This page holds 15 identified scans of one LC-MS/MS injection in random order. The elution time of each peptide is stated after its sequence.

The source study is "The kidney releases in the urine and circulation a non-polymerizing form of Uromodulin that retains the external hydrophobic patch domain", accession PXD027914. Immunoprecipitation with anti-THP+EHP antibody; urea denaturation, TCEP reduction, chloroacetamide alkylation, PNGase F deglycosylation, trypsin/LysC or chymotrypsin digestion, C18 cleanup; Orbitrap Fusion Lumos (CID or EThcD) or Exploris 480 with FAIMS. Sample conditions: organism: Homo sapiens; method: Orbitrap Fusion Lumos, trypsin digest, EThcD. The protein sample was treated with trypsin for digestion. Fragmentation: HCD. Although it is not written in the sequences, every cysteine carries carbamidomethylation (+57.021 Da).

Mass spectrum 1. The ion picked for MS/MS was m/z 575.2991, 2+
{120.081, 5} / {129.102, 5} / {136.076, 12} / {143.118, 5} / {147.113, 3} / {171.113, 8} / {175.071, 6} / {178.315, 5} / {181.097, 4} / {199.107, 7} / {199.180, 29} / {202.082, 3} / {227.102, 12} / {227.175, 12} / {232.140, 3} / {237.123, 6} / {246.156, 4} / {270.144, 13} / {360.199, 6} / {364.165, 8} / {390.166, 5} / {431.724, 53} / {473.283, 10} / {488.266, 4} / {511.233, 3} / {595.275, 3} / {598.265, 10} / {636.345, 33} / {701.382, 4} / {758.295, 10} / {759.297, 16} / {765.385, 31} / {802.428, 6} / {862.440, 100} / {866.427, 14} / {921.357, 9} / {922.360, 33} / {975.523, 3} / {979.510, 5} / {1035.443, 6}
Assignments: Y immonium 136.076 | b(2) 175.071 | int(PE-CO) 199.107 | int(PE) 227.102 | y(2) 232.140 | b(3)-H2O 270.144 | y(3) 360.199 | int(PEY) 390.166 | y(7)²⁺ 431.724 | y(4) 473.283 | y(8)²⁺ 488.266 | y(5) 636.345 | y(6) 765.385 | y(7) 862.440 | y(8) 975.523
Sequences that fit:
* SSLPEYLQGR, 99%
Likely interfering peptide: LLYCSFCGK (2+), giving y(1) 147.113 | b(2) 227.175 | y(3) 364.165 | y(4) 511.233 | y(5) 598.265 | y(6) 758.295 | y(7) 921.357
RT (min): 56.3

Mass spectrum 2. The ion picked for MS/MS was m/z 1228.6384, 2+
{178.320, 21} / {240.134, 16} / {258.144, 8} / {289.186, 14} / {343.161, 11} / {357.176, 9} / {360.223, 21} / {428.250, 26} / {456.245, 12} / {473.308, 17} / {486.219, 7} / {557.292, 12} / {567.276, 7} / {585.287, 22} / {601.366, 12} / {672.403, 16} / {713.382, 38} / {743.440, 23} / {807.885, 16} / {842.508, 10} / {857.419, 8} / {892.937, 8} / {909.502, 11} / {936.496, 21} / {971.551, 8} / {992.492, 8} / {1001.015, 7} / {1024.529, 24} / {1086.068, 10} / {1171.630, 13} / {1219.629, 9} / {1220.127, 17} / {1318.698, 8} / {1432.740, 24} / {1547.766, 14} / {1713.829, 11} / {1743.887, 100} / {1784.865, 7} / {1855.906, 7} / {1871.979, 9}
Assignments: a(3) 258.144 | y(3) 289.186 | b(4) 343.161 | int(GEGI) 357.176 | y(4) 360.223 | a(5) 428.250 | b(5) 456.245 | y(5) 473.308 | a(6) 557.292 | b(6)-H2O 567.276 | b(6) 585.287 | y(6) 601.366 | y(7) 672.403 | b(7) 713.382 | y(8) 743.440 | b(15)²⁺ 807.885 | y(9) 842.508 | b(16)²⁺ 857.419 | b(17)²⁺ 892.937 | b(9) 909.502 | y(18)²⁺ 936.496 | y(10) 971.551 | b(19)²⁺ 992.492 | y(19)²⁺ 1001.015 | b(10) 1024.529 | y(21)²⁺ 1086.068 | y(12) 1171.630 | prec-H2O²⁺ 1219.629 | prec-NH3²⁺ 1220.127 | y(13) 1318.698 | y(14) 1432.740 | y(15) 1547.766 | b(16) 1713.829 | y(17) 1743.887 | b(17) 1784.865 | b(18) 1855.906 | y(18) 1871.979
Sequences that fit:
* VGEGIEKPVDNFAEEVAAQLAAAK, 99%
RT (min): 145.1

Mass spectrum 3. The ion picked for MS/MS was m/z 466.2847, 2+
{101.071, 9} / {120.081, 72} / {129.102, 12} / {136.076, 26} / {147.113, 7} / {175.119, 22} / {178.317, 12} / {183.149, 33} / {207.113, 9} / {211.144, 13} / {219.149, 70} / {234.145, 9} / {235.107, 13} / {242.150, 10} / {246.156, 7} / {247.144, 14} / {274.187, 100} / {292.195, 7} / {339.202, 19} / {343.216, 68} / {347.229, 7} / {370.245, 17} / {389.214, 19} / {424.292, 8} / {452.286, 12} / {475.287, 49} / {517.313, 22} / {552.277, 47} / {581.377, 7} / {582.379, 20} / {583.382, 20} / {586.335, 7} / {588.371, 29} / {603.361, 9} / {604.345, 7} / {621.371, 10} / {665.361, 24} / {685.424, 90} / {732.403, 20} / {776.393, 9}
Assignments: F immonium 120.081 | y(1)-H2O 129.102 | y(1) 147.113 | int(PI-CO) 183.149 | int(PI) 211.144 | a(2) 219.149 | y(2) 234.145 | int(IGA) 242.150 | b(2) 247.144 | int(PIGA) 339.202 | y(7)²⁺ 343.216 | y(3) 347.229 | int(PIGAL) 452.286 | y(5) 475.287 | y(6) 588.371 | y(7) 685.424
Sequences that fit:
* VFPIGALSK, 99%
RT (min): 69.9

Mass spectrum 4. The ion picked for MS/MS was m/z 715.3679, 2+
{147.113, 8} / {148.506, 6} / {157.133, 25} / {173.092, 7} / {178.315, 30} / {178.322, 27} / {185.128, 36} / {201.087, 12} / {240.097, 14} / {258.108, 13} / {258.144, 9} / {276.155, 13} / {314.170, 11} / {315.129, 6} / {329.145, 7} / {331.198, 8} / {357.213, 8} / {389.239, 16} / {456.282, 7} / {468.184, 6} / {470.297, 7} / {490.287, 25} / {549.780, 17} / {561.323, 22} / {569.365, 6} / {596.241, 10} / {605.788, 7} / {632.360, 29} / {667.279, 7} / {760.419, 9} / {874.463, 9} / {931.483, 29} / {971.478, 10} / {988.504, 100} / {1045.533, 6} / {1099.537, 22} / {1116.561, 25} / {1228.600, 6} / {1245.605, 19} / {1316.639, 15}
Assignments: y(1) 147.113 | a(2) 157.133 | int(AT) 173.092 | b(2) 185.128 | int(AE) 201.087 | int(EQ-H2O) 240.097 | int(EQ) 258.108 | y(2)-H2O 258.144 | y(2) 276.155 | b(3) 314.170 | int(EQG) 315.129 | int(AEQ) 329.145 | int(AATL) 357.213 | y(3) 389.239 | y(4) 490.287 | y(11)-H2O²⁺ 549.780 | y(5) 561.323 | y(6) 632.360 | y(7) 760.419 | y(8) 874.463 | y(9) 931.483 | y(10)-NH3 971.478 | y(10) 988.504 | y(11)-NH3 1099.537 | y(11) 1116.561 | y(12) 1245.605 | y(13) 1316.639
Sequences that fit:
* IAEQGGNQAATLEK, 99%
RT (min): 23.8

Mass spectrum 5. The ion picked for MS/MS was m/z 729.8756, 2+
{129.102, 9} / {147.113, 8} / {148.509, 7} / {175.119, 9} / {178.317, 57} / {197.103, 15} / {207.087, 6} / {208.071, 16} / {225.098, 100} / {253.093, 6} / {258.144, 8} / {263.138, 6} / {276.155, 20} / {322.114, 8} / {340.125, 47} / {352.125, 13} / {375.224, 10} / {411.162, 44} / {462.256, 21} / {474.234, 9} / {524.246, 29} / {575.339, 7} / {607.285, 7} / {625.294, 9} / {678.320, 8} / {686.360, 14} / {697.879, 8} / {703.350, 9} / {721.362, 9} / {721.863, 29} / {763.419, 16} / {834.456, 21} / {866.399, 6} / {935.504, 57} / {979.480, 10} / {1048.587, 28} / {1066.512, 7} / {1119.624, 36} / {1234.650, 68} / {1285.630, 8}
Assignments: y(1)-H2O 129.102 | y(1) 147.113 | a(2) 197.103 | b(2)-H2O 207.087 | b(2) 225.098 | int(HD) 253.093 | y(2)-H2O 258.144 | y(2) 276.155 | b(3)-H2O 322.114 | b(3) 340.125 | y(3) 375.224 | b(4) 411.162 | y(4) 462.256 | b(5) 524.246 | y(5) 575.339 | b(6)-H2O 607.285 | b(6) 625.294 | b(7)-H2O 678.320 | y(13)²⁺ 686.360 | prec-NH3²⁺ 721.362 | y(7) 763.419 | y(8) 834.456 | b(9)-H2O 866.399 | y(9) 935.504 | b(10)-H2O 979.480 | y(10) 1048.587 | b(11)-H2O 1066.512 | y(11) 1119.624 | y(12) 1234.650
Sequences that fit:
* SHDALTASTLSVEK, 99%
RT (min): 39.7

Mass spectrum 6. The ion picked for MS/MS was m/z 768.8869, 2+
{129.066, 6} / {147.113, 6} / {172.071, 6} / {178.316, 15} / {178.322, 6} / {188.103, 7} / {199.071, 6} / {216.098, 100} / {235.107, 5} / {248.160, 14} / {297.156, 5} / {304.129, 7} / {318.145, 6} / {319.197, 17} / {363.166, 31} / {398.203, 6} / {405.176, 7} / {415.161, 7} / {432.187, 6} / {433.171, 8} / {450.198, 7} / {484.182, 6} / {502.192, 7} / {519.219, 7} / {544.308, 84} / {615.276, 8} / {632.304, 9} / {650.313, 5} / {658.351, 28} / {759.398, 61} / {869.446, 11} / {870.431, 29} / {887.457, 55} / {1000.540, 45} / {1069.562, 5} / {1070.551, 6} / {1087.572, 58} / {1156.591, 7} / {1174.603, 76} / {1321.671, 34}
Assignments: y(1) 147.113 | a(2) 188.103 | b(2)-NH3 199.071 | b(2) 216.098 | int(FS) 235.107 | y(2) 248.160 | int(PQA) 297.156 | y(3) 319.197 | b(3) 363.166 | int(PQAT) 398.203 | b(4)-H2O 432.187 | b(4)-NH3 433.171 | b(4) 450.198 | b(5)-H2O 519.219 | y(5) 544.308 | b(6)-H2O 632.304 | b(6) 650.313 | y(6) 658.351 | y(7) 759.398 | y(8)-H2O 869.446 | y(8)-NH3 870.431 | y(8) 887.457 | y(9) 1000.540 | y(10)-H2O 1069.562 | y(10)-NH3 1070.551 | y(10) 1087.572 | y(11)-H2O 1156.591 | y(11) 1174.603 | y(12) 1321.671
Sequences that fit:
* TNFSSLQTNPQATK, 99%
RT (min): 41.0

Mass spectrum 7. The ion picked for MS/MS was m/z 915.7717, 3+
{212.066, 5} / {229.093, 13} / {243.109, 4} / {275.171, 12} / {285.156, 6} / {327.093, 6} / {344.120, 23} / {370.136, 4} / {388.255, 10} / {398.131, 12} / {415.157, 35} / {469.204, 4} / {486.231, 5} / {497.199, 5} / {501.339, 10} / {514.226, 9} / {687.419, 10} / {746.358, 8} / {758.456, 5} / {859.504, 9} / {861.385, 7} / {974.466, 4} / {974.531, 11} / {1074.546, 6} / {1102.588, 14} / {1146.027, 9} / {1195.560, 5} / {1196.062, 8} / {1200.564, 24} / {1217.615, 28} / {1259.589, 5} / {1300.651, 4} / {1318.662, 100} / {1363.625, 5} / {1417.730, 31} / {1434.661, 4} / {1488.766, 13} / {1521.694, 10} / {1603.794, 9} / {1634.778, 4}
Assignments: b(3) 285.156 | y(6) 746.358 | y(7) 861.385 | b(10) 974.466 | y(20)²⁺ 1146.027 | y(21)²⁺ 1195.560 | y(21)²⁺ iso1 1196.062 | y(10) 1200.564 | y(23)²⁺ 1259.589 | y(11) 1363.625 | y(12) 1434.661 | y(13) 1521.694 | y(14) 1634.778
Sequences that fit:
* INGAVGNYNAHLSAYPEIDWEANAR, 99%
Likely interfering peptide: NNDAVTDQDTAWLLGAK (2+), giving b(2) 229.093 | y(3) 275.171 | b(3) 344.120 | y(4) 388.255 | b(4) 415.157 | y(5) 501.339 | b(5) 514.226 | y(6) 687.419 | y(7) 758.456 | y(8) 859.504 | y(9) 974.531 | y(10) 1102.588 | y(11) 1217.615 | y(12) 1318.662 | y(13) 1417.730 | y(14) 1488.766 | y(15) 1603.794
RT (min): 101.5

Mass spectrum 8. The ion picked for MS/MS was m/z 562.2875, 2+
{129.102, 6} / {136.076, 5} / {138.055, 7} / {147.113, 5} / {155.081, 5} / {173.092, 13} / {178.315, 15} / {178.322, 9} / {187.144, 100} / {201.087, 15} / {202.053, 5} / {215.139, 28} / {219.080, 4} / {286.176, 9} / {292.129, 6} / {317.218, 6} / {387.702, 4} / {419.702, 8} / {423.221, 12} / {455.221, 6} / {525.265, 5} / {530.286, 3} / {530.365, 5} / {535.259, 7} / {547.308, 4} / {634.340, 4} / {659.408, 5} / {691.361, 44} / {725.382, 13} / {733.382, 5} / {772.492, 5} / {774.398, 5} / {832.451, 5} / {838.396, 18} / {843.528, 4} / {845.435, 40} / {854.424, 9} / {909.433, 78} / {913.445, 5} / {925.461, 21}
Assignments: y(1)-H2O 129.102 | y(1) 147.113 | a(2) 187.144 | b(2) 215.139 | int(AM[Oxidation]) 219.080 | b(3) 286.176 | y(3) 317.218 | y(8)-CH4SO²⁺ 387.702 | y(8)²⁺ 419.702 | y(9)-CH4SO²⁺ 423.221 | y(9)²⁺ 455.221 | y(5)-NH3 530.286 | y(5) 547.308 | y(6) 634.340 | y(7) 691.361 | y(8)-CH4SO 774.398 | y(8) 838.396 | y(9)-CH4SO 845.435 | y(9) 909.433
Sequences that fit:
* TIAM[Oxidation]GSTEGLK, 99%
Likely interfering peptide: TGRNPSTGAAIEIAAKK (3+), giving y(5) 530.365 | y(6) 659.408 | y(7) 772.492 | y(8) 843.528 | b(10) 913.445
RT (min): 20.2

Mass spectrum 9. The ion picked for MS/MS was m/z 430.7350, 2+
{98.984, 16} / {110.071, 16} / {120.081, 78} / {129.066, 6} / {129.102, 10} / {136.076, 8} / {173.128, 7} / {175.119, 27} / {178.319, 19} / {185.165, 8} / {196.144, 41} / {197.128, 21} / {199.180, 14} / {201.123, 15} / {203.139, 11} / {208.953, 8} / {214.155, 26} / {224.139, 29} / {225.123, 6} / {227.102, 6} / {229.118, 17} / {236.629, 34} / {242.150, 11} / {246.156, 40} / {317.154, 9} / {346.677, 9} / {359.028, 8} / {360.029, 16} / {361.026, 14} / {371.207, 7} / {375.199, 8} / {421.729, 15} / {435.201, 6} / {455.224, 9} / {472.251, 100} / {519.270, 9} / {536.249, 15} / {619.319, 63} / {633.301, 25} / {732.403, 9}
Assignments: F immonium 120.081 | y(1) 175.119 | a(2) 214.155 | b(2)-H2O 224.139 | b(2)-NH3 225.123 | int(PE) 227.102 | y(4)²⁺ 236.629 | b(2) 242.150 | y(2) 246.156 | b(3)-H2O 371.207 | y(3) 375.199 | prec-H2O²⁺ 421.729 | y(4)-NH3 455.224 | y(4) 472.251 | y(5) 619.319 | y(6) 732.403
Sequences that fit:
* QLFPEAR, 99%
RT (min): 38.4

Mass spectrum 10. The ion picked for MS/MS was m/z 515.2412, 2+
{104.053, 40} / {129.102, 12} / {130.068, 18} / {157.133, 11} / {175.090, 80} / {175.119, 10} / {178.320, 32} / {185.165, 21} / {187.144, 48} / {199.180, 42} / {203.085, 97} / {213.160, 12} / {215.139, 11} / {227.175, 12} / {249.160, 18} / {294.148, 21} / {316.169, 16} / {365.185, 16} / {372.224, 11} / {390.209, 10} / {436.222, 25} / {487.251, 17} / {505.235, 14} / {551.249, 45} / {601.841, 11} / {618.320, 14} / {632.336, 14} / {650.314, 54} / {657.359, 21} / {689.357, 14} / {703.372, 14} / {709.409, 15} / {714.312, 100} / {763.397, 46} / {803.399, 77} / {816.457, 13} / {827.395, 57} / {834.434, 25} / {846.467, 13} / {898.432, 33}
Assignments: M immonium 104.053 | y(1)-H2O 129.102 | a(2) 175.090 | b(2) 203.085 | y(2) 294.148 | b(3) 316.169 | y(3) 365.185 | y(4)-CH4SO 372.224 | y(4) 436.222 | y(5)-CH4SO 487.251 | y(5) 551.249 | y(6)-CH4SO 650.314 | y(6) 714.312 | y(7)-CH4SO 763.397 | y(7) 827.395 | y(8)-CH4SO 834.434 | y(8) 898.432
Sequences that fit:
* MAIYDAAM[Oxidation]K, 85%
* MAIYDASMK, 15%
RT (min): 36.3

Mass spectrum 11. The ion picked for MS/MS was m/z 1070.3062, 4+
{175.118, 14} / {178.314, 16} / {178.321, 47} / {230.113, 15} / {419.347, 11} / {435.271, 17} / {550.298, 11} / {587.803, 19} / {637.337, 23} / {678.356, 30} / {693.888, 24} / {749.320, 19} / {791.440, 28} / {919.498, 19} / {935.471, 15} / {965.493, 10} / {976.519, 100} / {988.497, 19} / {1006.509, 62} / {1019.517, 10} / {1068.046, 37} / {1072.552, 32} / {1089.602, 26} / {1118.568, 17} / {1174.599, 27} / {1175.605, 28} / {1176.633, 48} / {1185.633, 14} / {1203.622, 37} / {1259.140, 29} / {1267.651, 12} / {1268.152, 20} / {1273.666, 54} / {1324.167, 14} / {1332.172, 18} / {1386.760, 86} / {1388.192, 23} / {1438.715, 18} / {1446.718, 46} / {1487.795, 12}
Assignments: y(1) 175.118 | int(TQ) 230.113 | y(3) 435.271 | y(4) 550.298 | b(10)²⁺ 587.803 | b(11)²⁺ 637.337 | y(5) 678.356 | int(PHQQEE) 749.320 | y(6) 791.440 | y(7) 919.498 | b(7) 935.471 | b(17)²⁺ 965.493 | y(8) 976.519 | b(8)-H2O 988.497 | b(8) 1006.509 | y(17)²⁺ 1019.517 | y(18)²⁺ 1068.046 | b(19)²⁺ 1072.552 | y(9) 1089.602 | y(19)²⁺ 1118.568 | b(10) 1174.599 | b(10) iso1 1175.605 | y(10) 1176.633 | y(21)²⁺ 1203.622 | y(22)-NH3²⁺ 1259.140 | y(22)²⁺ 1267.651 | y(22)²⁺ iso1 1268.152 | b(11) 1273.666 | y(23)²⁺ 1332.172 | b(12) 1386.760 | b(25)²⁺ 1446.718 | b(13) 1487.795
Sequences that fit:
* EWQLLHQAPAVITQEQGLTPHQQEEPLSLGQLQDFLR, 99%
RT (min): 158.0

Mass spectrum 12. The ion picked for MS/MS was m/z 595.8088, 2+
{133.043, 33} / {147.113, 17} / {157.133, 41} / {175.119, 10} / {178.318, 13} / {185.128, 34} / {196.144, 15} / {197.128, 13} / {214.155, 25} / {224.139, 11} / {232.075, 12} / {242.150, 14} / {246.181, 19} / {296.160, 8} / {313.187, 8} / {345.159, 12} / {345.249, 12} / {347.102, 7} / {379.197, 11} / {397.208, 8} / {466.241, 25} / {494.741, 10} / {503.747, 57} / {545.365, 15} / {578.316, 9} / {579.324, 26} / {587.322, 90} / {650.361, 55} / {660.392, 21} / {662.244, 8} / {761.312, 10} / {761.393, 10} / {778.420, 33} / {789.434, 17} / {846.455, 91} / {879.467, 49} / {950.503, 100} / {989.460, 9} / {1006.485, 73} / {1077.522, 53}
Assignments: C(cam) immonium 133.043 | y(1) 147.113 | a(2) 157.133 | b(2) 185.128 | int(AC) 232.075 | y(2) 246.181 | b(3) 345.159 | y(3) 345.249 | int(CGE) 347.102 | y(9)-H2O²⁺ 494.741 | y(9)²⁺ 503.747 | y(5) 545.365 | y(6) 660.392 | y(7) 789.434 | y(8) 846.455 | y(9)-NH3 989.460 | y(9) 1006.485 | y(10) 1077.522
Sequences that fit:
* IACGEDSLVVK, 99%
Likely interfering peptide: QLATQALYQR (2+), giving y(1) 175.119 | b(2) 242.150 | b(3) 313.187 | y(3) 466.241 | y(4) 579.324 | y(5) 650.361 | y(6) 778.420 | y(7) 879.467 | y(8) 950.503
RT (min): 43.3

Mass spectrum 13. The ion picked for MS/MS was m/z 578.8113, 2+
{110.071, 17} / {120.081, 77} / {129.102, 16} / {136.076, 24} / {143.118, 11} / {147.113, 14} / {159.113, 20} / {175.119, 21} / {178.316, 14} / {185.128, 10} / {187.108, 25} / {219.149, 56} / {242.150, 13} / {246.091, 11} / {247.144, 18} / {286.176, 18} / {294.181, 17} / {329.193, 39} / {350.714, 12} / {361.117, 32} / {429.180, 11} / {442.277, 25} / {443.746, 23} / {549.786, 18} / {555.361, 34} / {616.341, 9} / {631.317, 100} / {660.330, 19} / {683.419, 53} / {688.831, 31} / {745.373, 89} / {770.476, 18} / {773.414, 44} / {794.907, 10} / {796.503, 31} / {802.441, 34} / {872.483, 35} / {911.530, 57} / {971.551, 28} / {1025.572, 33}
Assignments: y(1) 175.119 | b(2) 246.091 | y(3) 329.193 | b(3) 361.117 | y(4) 442.277 | y(5) 555.361 | y(6) 683.419 | y(7) 796.503 | y(8) 911.530 | y(9) 1025.572
Sequences that fit:
* MNDLQLLGPR, 99%
RT (min): 73.0

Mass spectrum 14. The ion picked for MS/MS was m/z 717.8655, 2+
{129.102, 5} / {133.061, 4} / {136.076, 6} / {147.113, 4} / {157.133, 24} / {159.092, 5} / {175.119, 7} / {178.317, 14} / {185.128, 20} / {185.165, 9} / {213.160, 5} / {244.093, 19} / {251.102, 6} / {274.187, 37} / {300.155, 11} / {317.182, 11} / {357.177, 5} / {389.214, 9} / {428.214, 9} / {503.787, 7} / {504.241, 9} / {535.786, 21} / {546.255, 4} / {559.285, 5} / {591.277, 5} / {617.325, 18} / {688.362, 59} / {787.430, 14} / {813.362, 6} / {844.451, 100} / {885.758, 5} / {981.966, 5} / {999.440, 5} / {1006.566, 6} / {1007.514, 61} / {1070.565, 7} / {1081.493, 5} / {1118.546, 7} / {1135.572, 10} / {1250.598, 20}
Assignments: Y immonium 136.076 | a(2) 157.133 | y(1) 175.119 | b(2) 185.128 | int(DQ) 244.093 | y(2) 274.187 | b(3) 300.155 | int(LDQ) 357.177 | y(3) 389.214 | b(4) 428.214 | y(4) 504.241 | y(10)-H2O²⁺ 559.285 | b(5) 591.277 | y(5) 617.325 | y(6) 688.362 | y(7) 787.430 | y(8) 844.451 | y(9) 1007.514 | y(10)-NH3 1118.546 | y(10) 1135.572 | y(11) 1250.598
Sequences that fit:
* ALDQYGVALDDVR, 99%
RT (min): 83.8

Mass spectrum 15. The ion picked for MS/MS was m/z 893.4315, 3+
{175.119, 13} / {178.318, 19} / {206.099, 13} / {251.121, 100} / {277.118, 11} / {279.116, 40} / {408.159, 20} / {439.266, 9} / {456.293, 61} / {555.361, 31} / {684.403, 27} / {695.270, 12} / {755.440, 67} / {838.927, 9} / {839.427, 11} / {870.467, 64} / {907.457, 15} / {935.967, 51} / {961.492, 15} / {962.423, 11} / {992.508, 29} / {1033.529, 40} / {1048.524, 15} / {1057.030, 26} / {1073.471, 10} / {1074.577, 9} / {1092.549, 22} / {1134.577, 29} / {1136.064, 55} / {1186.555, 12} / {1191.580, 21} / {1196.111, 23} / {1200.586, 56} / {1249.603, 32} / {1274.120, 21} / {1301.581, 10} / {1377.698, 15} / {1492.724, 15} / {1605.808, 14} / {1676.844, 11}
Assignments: y(1) 175.119 | a(2) 251.121 | int(FE) 277.118 | b(2) 279.116 | b(3) 408.159 | y(4)-NH3 439.266 | y(4) 456.293 | y(5) 555.361 | y(6) 684.403 | b(6) 695.270 | y(7) 755.440 | y(15)²⁺ 838.927 | y(15)²⁺ iso1 839.427 | y(8) 870.467 | y(16)²⁺ 907.457 | y(17)²⁺ 935.967 | b(17)²⁺ 962.423 | y(18)²⁺ 992.508 | y(9) 1033.529 | y(19)-NH3²⁺ 1048.524 | y(19)²⁺ 1057.030 | b(10) 1073.471 | y(20)²⁺ 1092.549 | y(10) 1134.577 | y(21)²⁺ 1136.064 | b(11) 1186.555 | y(22)-H2O²⁺ 1191.580 | y(22)²⁺ 1200.586 | y(11) 1249.603 | y(23)²⁺ 1274.120 | b(12) 1301.581 | y(12) 1377.698 | y(13) 1492.724 | y(14) 1605.808 | y(15) 1676.844
Sequences that fit:
* MFESAEIGHAIDKDTYDAEVPALR, 99%
RT (min): 101.5